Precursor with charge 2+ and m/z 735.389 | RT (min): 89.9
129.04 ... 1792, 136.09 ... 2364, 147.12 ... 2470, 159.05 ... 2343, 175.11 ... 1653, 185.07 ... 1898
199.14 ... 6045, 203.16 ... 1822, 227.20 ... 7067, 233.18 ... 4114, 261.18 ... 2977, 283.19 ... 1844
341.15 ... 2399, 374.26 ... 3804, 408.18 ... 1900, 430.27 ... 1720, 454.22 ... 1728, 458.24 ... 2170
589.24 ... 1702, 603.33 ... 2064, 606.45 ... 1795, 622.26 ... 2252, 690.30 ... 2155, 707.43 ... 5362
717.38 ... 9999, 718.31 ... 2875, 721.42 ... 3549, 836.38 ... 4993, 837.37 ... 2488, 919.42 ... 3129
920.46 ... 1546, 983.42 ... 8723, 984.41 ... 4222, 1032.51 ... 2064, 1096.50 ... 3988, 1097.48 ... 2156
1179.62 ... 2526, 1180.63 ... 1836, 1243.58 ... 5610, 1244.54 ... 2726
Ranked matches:
  ILFIM[Oxidation]DGFEQLK (firm, 99%)
Molecular formula: C69H108N14O19S
Monoisotopic mass: 1468.7636 Da
Backbone bonds with an ion: 6 of 11
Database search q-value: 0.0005
Protein match: NACHT, LRR and PYD domains-containing protein 9 (NLRP9, Q7RTR0)
Residues: 223-234
What each peak is:
m/z 129.04: y1-H2O
m/z 147.12: y1
m/z 199.14: a2
m/z 227.20: b2
m/z 374.26: b3
m/z 606.45: a5
m/z 622.26: y10++
m/z 721.42: y6
m/z 836.38: y7
m/z 837.37: y7 iso1
m/z 983.42: y8
m/z 984.41: y8 iso1
m/z 1096.50: y9
m/z 1097.48: y9 iso1
m/z 1243.58: y10
m/z 1244.54: y10 iso1

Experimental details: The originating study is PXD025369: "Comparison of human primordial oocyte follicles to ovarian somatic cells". Species of origin: Homo sapiens. Sample details: clinical group: ovarian surgery patients. Cleavage enzyme: trypsin. Fragment spectra were generated by HCD and measured on Orbitrap Eclipse. Fragment masses are of low resolution, good to about 0.5 m/z.